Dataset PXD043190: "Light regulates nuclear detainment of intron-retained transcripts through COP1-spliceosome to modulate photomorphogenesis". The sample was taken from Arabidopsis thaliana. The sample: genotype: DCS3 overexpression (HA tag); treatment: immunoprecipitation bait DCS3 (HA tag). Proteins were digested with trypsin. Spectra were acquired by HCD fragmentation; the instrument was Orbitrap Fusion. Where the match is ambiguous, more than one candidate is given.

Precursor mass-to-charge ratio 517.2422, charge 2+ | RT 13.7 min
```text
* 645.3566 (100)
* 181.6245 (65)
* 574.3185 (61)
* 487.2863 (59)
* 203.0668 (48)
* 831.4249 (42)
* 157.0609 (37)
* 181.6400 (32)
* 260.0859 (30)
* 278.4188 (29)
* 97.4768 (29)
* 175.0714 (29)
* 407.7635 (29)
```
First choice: SDGEASPAATK
Certainty: very high, 99%
Modifications: none; Formula: C41H68N12O19; Calculated mass: 1032.4724 Da; Error: -2.4 ppm; Matched intensity: 63%; Neutral mass: 1032.470 Da; Order taken from the database: S1-D2, P7-K11
Identified fragments:
```text
* 645.3566 (100) = y7
* 181.6245 (65) = none
* 574.3185 (61) = y6
* 487.2863 (59) = y5
* 203.0668 (48) = b2
* 831.4249 (42) = y9
* 157.0609 (37) = none
* 181.6400 (32) = none
* 260.0859 (30) = b3
* 278.4188 (29) = none
* 97.4768 (29) = none
* 175.0714 (29) = a2
* 407.7635 (29) = none
```